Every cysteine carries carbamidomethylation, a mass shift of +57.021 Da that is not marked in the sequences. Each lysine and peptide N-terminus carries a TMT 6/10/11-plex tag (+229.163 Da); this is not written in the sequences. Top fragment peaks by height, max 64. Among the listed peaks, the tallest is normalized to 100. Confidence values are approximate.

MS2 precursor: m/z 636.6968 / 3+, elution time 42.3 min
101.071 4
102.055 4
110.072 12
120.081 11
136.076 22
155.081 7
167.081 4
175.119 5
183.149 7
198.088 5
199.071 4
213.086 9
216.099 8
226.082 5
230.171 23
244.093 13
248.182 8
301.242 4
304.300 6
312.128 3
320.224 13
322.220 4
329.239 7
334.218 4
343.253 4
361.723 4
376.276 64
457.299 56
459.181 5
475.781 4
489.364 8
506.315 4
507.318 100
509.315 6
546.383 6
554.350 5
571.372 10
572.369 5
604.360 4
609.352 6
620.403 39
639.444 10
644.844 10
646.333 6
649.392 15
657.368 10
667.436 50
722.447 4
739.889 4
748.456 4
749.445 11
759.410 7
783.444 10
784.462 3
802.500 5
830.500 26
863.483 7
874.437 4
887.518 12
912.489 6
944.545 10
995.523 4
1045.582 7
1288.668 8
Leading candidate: VQPIYGGTNEIMK 99%
Modified residues: only the fixed ones; Mass error: +4.9 ppm; Intensity explained: 67%; Backbone bonds with an ion: 12 of 12; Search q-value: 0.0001; Source protein: Long-chain specific acyl-CoA dehydrogenase, mitochondrial (Acadl, P15650); Position in protein: 407-419; Observed mass: 1907.069 Da
Fragment matches:
m/z 507.32: y2
m/z 376.28: y1
m/z 457.30: b2
m/z 667.44: b4
m/z 620.40: y3
m/z 830.50: b5
m/z 230.17: cleaved tag
m/z 136.08: immonium Y
m/z 244.09: internal NE
m/z 887.52: b6
m/z 749.45: y4
m/z 944.55: b7
m/z 639.44: a4
m/z 216.10: internal TN
m/z 1288.67: b10
m/z 329.24: b1
m/z 863.48: y5
m/z 1045.58: b8
m/z 802.50: a5
m/z 226.08: internal NE-H2O
m/z 198.09: internal TN-H2O
m/z 554.35: b3
m/z 301.24: a1
m/z 102.06: immonium E
m/z 101.07: immonium Q

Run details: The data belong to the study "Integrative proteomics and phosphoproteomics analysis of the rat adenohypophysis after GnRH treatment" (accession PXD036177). Species of origin: Rattus norvegicus. Sample details: material: adenohypophysis; multiplexed conditions: negative control and GnRH (gonadorelin) treated. Proteins were proteolysed with trypsin. MS instrument: Q Exactive HF | fragmentation: HCD.